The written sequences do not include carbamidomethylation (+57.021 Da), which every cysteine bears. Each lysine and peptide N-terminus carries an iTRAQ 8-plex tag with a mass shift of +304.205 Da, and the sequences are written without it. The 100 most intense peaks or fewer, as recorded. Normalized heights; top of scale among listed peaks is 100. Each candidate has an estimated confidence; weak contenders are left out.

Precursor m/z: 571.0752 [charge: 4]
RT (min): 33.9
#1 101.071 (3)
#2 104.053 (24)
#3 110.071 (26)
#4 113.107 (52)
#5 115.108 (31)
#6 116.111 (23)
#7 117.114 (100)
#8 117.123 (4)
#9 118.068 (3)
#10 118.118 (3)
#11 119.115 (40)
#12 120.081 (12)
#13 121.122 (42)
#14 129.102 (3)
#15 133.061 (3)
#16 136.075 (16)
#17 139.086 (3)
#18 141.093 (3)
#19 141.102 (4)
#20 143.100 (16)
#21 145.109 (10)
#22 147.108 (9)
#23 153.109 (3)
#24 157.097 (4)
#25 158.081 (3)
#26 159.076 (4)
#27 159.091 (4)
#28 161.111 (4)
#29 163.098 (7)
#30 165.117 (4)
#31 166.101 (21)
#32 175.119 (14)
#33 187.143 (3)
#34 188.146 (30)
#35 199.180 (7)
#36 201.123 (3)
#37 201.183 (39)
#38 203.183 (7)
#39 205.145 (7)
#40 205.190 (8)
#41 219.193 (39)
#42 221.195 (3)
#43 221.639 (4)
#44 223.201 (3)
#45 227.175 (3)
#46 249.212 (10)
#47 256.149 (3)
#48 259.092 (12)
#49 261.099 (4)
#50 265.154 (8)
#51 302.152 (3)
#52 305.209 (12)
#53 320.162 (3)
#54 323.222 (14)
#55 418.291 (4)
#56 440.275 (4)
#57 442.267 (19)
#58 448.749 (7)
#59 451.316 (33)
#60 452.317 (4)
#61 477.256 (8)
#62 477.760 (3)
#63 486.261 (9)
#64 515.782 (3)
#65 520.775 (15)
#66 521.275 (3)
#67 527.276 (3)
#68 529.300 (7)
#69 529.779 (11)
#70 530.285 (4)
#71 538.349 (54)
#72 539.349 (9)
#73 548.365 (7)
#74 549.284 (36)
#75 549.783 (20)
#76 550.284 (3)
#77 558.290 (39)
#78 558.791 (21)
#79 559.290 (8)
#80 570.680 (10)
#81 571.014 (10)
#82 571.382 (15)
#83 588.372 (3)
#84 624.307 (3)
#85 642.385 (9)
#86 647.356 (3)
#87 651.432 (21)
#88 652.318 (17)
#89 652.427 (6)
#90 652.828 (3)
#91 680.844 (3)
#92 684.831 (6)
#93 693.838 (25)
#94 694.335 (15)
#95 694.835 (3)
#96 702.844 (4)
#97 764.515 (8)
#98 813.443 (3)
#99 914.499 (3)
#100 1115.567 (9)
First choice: HSLGGGTGSGMGTLLISK
Match probability: 0.65
Other candidates: HSLGGGTGSGMGTLLLSK (0.30)
I/L variants: identical fragment masses.
Assignments (best match):
mz,ion
117.11,reporter ion
538.35,y2
113.11,reporter ion
121.12,reporter ion
119.12,reporter ion
558.29,b10^2
549.28,b10-H2O^2
451.32,y1
115.11,reporter ion
110.07,immonium H
693.84,b13-H2O^2
104.05,immonium M
116.11,reporter ion
558.79,b10^2+i
651.43,y3
549.78,b10-H2O^2+i
442.27,b1
652.32,b12^2
520.78,b9-H2O^2
694.34,b13-H2O^2+i
305.21,intact tag
529.78,b9^2
539.35,y2+i
486.26,b8^2
1115.57,b10
642.39,b3
559.29,b10^2+2i
764.52,y4
265.15,b2^2
477.26,b8-H2O^2
529.30,b2
448.75,b7-H2O^2
199.18,LL-CO internal
221.64,b1^2
159.08,GT internal
117.12,reporter ion
452.32,y1+i
530.29,b9^2+i
702.84,b13^2
550.28,b10-H2O^2+2i
256.15,b2-H2O^2
521.28,b9-H2O^2+i
914.50,b7
201.12,SL internal
813.44,b6
694.84,b13-H2O^2+2i
477.76,b8-H2O^2+i
227.18,LL internal
118.12,reporter ion

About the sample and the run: Cleaved with trypsin. Acquired on Q Exactive.